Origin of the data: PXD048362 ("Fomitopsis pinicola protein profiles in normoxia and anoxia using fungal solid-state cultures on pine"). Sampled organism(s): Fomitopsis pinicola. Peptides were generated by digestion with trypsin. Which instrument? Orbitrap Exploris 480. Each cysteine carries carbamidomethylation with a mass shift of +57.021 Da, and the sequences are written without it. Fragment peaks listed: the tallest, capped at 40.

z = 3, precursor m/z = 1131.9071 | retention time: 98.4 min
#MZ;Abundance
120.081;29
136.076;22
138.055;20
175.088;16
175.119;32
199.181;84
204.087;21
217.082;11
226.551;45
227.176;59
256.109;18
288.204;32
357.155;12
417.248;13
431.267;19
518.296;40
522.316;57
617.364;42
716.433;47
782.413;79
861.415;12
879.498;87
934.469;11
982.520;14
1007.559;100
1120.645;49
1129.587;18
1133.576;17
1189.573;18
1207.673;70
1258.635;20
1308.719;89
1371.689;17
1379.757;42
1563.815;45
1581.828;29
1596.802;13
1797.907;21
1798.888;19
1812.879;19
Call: IIFGLM[Oxidation]NEPHDLTVSEW[Oxidation]ATSLQYVVTELR - 90%
Modifications: oxidation on M6 and oxidation on W17
Monoisotopic mass: 3392.6962 Da
Precursor mass error: +1.0 ppm
Matched intensity: 77%
Measured neutral mass: 3392.699 Da
Stretches of unproven order: F3-G4, L5-E8, P9-V14, S15-E16
Fragment ions: 120.081 [imm F], 136.076 [imm Y], 175.119 [y1], 199.181 [a2], 217.082 [SE internal], 227.176 [b2], 288.204 [y2], 417.248 [y3], 431.267 [b4], 518.296 [y4], 617.364 [y5], 716.433 [y6], 782.413 [y13-H2O++], 879.498 [y7], 934.469 [b8], 1007.559 [y8], 1120.645 [y9], 1207.673 [y10], 1308.719 [y11], 1379.757 [y12], 1563.815 [y13-H2O], 1581.828 [y13], 1596.802 [b14], 1797.907 [y15], 1812.879 [b16]